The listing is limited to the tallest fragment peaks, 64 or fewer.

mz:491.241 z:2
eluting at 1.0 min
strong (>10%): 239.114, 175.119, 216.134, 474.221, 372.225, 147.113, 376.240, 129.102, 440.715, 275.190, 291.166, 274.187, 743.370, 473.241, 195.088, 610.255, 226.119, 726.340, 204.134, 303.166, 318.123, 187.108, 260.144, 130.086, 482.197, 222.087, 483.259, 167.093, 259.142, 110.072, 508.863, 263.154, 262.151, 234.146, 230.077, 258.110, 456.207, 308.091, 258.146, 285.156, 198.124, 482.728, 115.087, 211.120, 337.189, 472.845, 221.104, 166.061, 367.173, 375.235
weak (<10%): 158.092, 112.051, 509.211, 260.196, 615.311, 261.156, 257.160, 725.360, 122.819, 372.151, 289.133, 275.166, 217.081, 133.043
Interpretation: THQDQPQK
Posterior probability: 99%
Elemental formula: C40H64N14O15
Matched intensity: 38%
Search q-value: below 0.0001
Measured neutral mass: 980.467 Da
Order not shown by the fragments: P6-Q7
Assignments: H immonium = 110.07; y1-H2O = 129.10; y1-NH3 = 130.09; y1 = 147.11; a2 = 211.12; b2-H2O = 221.10; b2 = 239.11; y2-H2O = 257.16; y2-NH3 = 258.15; b3 = 367.17; internal-QDQ = 372.15; y3 = 372.23; y7(2+) = 440.72; b4 = 482.20; precursor-NH3(2+) = 482.73; y4-NH3 = 483.26; internal-HQDQ = 509.21; b5 = 610.26; y5 = 615.31; y6-H2O = 725.36; y6-NH3 = 726.34; y6 = 743.37

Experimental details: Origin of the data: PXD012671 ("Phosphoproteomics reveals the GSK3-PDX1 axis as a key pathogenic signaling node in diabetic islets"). Species in the dataset: Homo sapiens and Mus musculus. The sample: material: pancreatic islets. Enzyme: trypsin. Instrument = Q Exactive; fragmentation = HCD.